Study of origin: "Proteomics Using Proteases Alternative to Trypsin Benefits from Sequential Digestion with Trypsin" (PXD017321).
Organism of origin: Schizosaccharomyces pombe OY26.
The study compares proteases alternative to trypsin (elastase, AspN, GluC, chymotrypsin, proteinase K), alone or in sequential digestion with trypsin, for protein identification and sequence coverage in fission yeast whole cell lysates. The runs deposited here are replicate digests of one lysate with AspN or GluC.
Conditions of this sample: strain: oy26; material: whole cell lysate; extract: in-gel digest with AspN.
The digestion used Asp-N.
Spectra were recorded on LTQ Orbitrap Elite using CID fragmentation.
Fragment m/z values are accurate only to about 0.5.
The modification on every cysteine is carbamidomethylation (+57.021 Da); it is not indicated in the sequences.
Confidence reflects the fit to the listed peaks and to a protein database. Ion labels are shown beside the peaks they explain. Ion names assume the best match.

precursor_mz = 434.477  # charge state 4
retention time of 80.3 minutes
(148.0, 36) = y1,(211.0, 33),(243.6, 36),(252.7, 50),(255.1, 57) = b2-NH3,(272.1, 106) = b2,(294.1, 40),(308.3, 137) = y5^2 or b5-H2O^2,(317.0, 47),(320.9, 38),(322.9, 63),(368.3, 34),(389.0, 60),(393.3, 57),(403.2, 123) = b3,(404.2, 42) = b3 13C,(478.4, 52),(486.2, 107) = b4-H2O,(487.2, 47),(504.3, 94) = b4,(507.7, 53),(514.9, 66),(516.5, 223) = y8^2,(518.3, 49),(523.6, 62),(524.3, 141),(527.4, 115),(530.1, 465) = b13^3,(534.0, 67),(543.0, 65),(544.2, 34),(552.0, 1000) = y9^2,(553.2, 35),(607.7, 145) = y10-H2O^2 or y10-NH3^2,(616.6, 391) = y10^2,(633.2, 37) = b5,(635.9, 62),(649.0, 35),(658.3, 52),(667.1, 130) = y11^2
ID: DRMTEALRFKLPEE (almost certain)
Explained intensity: 69%; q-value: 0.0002; Protein: Phosphoribosylformylglycinamidine synthase (ade3, O14228); Order taken from the database: D1-R2, L7-E13